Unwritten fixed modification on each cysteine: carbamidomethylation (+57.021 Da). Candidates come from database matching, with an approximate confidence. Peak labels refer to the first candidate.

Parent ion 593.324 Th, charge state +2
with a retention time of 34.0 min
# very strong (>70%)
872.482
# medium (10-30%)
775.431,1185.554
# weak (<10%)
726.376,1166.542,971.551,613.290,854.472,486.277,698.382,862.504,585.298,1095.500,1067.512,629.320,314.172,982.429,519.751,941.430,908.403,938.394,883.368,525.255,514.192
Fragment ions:
b3	314.172
y9^2	486.277
y7	775.431
y8-H2O	854.472
y8	872.482
y9	971.551
Suggested sequence: DVVPPFEAALK (good)
Modifications: none
Molecular formula: C56H88N12O16
Intensity explained: 72%
Bond coverage: 3 of 10
Measured neutral mass: 1184.633 Da

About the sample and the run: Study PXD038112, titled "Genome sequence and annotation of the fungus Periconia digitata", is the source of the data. Taxonomy: Periconia digitata. Protein cleavage by trypsin. MS instrument: timsTOF Pro.